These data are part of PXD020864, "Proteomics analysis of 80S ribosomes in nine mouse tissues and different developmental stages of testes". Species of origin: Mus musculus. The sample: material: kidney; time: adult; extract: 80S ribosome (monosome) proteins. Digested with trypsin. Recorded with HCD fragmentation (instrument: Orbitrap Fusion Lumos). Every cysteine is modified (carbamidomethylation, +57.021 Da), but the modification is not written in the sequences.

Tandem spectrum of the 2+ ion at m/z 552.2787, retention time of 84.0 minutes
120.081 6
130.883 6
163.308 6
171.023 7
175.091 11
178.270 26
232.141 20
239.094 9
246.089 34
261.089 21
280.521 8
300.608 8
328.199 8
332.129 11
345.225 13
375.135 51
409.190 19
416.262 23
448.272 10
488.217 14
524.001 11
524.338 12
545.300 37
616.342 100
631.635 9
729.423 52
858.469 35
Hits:
#1 [+43.0058]-AMEIAEALGR	90%
PTMs: carbamylation on the N-terminus; Theoretical neutral mass: 1102.5441 Da; Cleavages seen: 7 of 9; Neutral mass: 1102.543 Da; Order taken from the database: A1-M2, G9-R10
Annotated peaks:
| m/z | ion |
|---|---|
| 232.14 | y_2 |
| 246.09 | b_2 |
| 261.09 | int. ME |
| 328.20 | y_3-NH3 |
| 345.23 | y_3 |
| 375.14 | b_3 |
| 416.26 | y_4 |
| 488.22 | b_4 |
| 545.30 | y_5 |
| 616.34 | y_6 |
| 729.42 | y_7 |
| 858.47 | y_8 |